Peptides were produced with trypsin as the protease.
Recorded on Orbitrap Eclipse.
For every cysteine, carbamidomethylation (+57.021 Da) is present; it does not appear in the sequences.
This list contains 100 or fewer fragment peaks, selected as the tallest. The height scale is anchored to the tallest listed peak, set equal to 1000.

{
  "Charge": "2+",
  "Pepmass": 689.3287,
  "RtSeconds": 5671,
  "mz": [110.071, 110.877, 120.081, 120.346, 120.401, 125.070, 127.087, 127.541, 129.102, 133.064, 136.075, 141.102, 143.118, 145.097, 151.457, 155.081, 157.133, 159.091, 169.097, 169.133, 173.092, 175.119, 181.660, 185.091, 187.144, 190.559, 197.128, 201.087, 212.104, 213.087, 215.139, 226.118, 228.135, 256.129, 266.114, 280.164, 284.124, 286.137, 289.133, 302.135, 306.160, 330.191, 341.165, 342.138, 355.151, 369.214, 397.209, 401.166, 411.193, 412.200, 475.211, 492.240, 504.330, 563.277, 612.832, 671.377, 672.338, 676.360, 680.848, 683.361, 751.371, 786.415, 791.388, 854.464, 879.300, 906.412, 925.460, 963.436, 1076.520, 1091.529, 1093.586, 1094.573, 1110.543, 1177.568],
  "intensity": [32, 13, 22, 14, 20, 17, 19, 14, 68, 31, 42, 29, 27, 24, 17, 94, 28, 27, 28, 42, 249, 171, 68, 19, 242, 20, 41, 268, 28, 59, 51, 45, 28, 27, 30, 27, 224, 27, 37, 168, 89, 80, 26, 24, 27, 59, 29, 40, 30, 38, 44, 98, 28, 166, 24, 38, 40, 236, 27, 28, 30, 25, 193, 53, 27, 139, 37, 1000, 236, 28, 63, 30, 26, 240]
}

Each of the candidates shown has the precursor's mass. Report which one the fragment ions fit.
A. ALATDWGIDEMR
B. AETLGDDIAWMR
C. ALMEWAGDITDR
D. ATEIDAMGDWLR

AETLGDDIAWMR (B).

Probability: 0.99
Assignments:
175.119 y1 +R
306.160 y2 +M
492.240 y3 +W
563.277 y4 +A
676.360 y5 +I
791.388 y6 +D
906.412 y7 +D
963.436 y8 +G
1076.520 y9 +L
1177.568 y10 +T
201.087 b2 +AE
302.135 b3 +T
289.133 y2-17
475.211 y3-17
284.124 b3-18
397.209 b4-18
173.092 a2
187.144 internal TL-28
197.128 internal TL-18
215.139 internal TL
286.137 internal LGD
401.166 internal LGDD
159.091 imm(W)